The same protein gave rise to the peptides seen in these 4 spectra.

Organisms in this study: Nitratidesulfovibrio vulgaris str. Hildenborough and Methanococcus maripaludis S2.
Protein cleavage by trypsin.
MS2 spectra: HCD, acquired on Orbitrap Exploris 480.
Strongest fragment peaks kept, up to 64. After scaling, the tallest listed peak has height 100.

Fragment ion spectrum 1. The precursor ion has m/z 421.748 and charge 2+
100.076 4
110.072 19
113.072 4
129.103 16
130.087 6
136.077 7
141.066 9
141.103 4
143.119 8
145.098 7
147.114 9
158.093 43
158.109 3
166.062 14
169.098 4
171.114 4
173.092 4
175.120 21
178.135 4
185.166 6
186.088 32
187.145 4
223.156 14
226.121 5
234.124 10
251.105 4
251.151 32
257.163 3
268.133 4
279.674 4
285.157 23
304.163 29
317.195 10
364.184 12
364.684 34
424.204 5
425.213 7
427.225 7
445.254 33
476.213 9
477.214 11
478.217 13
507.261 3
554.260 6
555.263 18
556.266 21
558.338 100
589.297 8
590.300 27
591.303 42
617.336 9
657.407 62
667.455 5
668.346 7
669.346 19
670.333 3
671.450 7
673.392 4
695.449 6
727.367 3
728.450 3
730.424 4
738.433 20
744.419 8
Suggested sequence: NAVLQAAR [99%]
Assigned peaks: 158.093 a2 | 175.120 y1 | 186.088 b2 | 257.163 a3 | 268.133 b3-NH3 | 279.674 y5++ | 285.157 b3 | 317.195 y3 | 445.254 y4 | 558.338 y5 | 657.407 y6 | 728.450 y7

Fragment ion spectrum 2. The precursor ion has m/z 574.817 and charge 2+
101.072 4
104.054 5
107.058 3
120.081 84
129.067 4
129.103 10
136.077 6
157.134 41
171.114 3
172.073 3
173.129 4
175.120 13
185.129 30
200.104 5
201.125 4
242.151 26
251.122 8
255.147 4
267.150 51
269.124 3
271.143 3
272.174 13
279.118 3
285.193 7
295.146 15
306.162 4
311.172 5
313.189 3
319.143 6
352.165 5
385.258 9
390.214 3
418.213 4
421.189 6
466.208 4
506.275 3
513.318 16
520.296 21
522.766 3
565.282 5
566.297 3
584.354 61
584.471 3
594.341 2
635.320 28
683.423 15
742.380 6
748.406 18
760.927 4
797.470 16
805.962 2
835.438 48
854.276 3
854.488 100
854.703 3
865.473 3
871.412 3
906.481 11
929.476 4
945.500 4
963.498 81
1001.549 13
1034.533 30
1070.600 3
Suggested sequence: FFGNVAQLPR [99%]
Assigned peaks: 101.072 Q immonium | 120.081 F immonium | 171.114 int(VA) | 172.073 int(GN) | 175.120 y1 | 200.104 int(AQ) | 242.151 int(QL) | 255.147 y2-NH3 | 267.150 a2 | 271.143 int(GNV) | 272.174 y2 | 295.146 b2 | 313.189 int(AQL) | 319.143 int(FGN) | 352.165 b3 | 385.258 y3 | 418.213 int(FGNV) | 466.208 b4 | 513.318 y4 | 565.282 b5 | 566.297 parent-NH3++ | 584.354 y5 | 683.423 y6 | 797.470 y7 | 854.488 y8 | 1001.549 y9

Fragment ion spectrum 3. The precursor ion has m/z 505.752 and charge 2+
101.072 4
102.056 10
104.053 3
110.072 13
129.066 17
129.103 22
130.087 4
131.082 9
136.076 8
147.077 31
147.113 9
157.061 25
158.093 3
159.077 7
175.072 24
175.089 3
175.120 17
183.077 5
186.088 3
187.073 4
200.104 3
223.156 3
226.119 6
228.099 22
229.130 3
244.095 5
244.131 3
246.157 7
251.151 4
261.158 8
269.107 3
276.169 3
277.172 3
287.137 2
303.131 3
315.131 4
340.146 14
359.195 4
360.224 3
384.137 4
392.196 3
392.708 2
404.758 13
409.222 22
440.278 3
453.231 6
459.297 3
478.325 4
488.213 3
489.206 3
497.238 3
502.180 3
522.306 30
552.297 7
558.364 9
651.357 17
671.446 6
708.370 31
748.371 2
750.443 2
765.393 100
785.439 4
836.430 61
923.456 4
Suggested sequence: SSAGGELYAR [99%]
Assigned peaks: 101.072 int(AG-CO) | 102.056 E immonium | 129.066 int(AG) | 131.082 int(SA-CO) | 136.076 Y immonium | 147.077 a2 | 157.061 b2-H2O | 158.093 y1-NH3 | 159.077 int(SA) | 175.072 b2 | 175.120 y1 | 186.088 int(AGG) | 187.073 int(GE) | 228.099 b3-H2O | 229.130 y2-NH3 | 244.095 int(GGE) | 246.157 y2 | 303.131 b4 | 315.131 int(AGGE) | 392.196 y3-NH3 | 409.222 y3 | 453.231 y9-H2O++ | 497.238 parent-NH3++ | 522.306 y4 | 708.370 y6 | 748.371 y7-NH3 | 765.393 y7 | 836.430 y8 | 923.456 y9
Another precursor seems to contribute: MAHIVVVNK (2+), giving 147.113 y1 | 261.158 y2 | 340.146 b3 | 360.224 y3 | 459.297 y4 | 552.297 b5 | 558.364 y5 | 671.446 y6

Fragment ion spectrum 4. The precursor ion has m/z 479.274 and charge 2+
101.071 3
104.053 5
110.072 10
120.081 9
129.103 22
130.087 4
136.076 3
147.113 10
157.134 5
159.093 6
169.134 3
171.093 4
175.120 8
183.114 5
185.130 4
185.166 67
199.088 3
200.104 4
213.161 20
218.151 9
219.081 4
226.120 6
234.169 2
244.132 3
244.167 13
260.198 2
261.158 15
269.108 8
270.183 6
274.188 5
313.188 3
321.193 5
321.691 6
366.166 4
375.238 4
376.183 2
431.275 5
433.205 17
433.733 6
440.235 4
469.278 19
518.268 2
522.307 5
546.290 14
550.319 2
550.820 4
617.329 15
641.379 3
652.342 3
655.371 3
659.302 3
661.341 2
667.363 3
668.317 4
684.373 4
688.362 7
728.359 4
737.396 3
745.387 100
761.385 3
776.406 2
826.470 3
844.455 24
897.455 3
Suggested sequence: IVGAALGDNK [99%]
Assigned peaks: 129.103 y1-H2O | 130.087 y1-NH3 | 147.113 y1 | 157.134 int(AL-CO) | 185.130 int(AL) | 185.166 a2 | 200.104 int(GAA) | 213.161 b2 | 244.132 y2-NH3 | 261.158 y2 | 270.183 b3 | 313.188 int(GAAL) | 376.183 y3 | 433.205 y4 | 546.290 y5 | 617.329 y6 | 688.362 y7 | 728.359 y8-NH3 | 745.387 y8 | 844.455 y9

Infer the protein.
Acetyltransferase, GNAT family (DVU_2970, Q726Y6, Nitratidesulfovibrio vulgaris).

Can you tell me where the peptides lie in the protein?
NAVLQAAR (117-124), SSAGGELYAR (357-366), FFGNVAQLPR (759-768), IVGAALGDNK (848-857).

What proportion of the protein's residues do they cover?
The protein has 898 residues and they cover 38 of them (4%).